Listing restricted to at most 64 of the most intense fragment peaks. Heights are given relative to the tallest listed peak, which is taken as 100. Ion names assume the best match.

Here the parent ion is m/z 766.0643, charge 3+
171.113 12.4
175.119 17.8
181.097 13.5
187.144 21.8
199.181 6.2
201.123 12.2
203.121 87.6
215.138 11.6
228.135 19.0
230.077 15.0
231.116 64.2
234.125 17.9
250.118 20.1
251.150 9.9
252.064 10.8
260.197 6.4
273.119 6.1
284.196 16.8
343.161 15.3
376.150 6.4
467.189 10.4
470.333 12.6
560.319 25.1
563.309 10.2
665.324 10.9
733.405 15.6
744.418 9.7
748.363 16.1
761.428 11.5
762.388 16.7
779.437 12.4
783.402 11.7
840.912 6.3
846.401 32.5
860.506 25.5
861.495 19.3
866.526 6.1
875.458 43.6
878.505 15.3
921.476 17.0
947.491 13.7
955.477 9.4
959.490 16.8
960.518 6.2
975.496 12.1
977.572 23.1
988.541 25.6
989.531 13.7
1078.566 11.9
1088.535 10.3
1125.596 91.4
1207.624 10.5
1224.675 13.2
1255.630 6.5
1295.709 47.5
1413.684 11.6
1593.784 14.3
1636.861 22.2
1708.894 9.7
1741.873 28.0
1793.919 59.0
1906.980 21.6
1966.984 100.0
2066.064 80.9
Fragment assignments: 175.12 (y1 +R) | 560.32 (y5) | 762.39 (y7 +SD) | 875.46 (y8 +L) | 988.54 (y9 +I) | 1125.60 (y10 +H) | 563.31 (y10²⁺) | 1224.68 (y11 +V) | 1295.71 (y12 +A) | 1636.86 (y15 +NNI) | 955.48 (y18²⁺ +DSA) | 1966.98 (y19 +G) | 2066.06 (y20 +V) | 231.12 (b2 +VM) | 1207.62 (y11-NH3) | 975.50 (y19-NH3²⁺) | 203.12 (a2) | 171.11 (AV internal) | 201.12 (LS internal) | 228.14 (NI internal) | 251.15 (HI internal) | 273.12 (SAN internal) | 284.20 (IAV internal)
Potential peptides:
  VMVGDSANNIAVHILSDISQGR, almost certain
Modifications: none
Formula: C96H162N30O33S
Monoisotopic mass: 2295.1641 Da
Error: +3.0 ppm
Matched intensity: 55%
Bonds covered: 12 of 21
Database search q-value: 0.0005
Observed mass: 2295.171 Da

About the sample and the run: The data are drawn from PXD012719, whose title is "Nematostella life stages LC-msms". Source species: Nematostella vectensis. Peptides were produced with trypsin as the protease. The instrument used was Q Exactive. Processing: isotope clusters collapsed and converted to charge 1; other peaks left as measured.